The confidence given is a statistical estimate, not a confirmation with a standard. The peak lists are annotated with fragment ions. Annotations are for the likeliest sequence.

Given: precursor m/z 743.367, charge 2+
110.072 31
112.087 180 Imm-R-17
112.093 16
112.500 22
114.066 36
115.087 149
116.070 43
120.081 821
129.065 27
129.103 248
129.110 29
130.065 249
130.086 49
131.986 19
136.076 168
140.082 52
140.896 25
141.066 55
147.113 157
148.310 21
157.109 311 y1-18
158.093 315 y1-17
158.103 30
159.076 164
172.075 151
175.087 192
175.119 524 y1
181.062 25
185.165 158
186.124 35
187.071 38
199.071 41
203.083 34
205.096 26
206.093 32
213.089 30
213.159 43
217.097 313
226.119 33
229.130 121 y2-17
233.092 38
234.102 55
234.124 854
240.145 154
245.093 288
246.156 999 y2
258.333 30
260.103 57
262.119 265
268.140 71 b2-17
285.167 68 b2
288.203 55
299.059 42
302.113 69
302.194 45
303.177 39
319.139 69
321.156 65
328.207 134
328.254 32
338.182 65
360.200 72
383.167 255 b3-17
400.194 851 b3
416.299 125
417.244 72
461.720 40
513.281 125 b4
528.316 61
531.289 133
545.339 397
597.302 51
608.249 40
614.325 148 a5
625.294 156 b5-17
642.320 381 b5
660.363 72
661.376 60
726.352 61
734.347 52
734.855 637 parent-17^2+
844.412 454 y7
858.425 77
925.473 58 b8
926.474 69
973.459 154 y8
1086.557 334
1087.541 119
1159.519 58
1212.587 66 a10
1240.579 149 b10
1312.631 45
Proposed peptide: RQDLEPSVE[Carbamidomethyl]EAR, 35% / RQDLEPSVEE[Carbamidomethyl]AR, 35%
These differ only in where the modification sits.
Observed mass: 1484.719 Da

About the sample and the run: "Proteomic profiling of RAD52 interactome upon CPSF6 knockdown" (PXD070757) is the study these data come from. The biological material was derived from Homo sapiens. Sample conditions: strain: HEK293T; material: cells; genotype: control shRNA; treatment: RAD52-FLAG bait; extract: anti-FLAG immunoprecipitation. Digestion of the proteins employed trypsin. The fragmentation method was HCD, and the measurements were made on Q Exactive.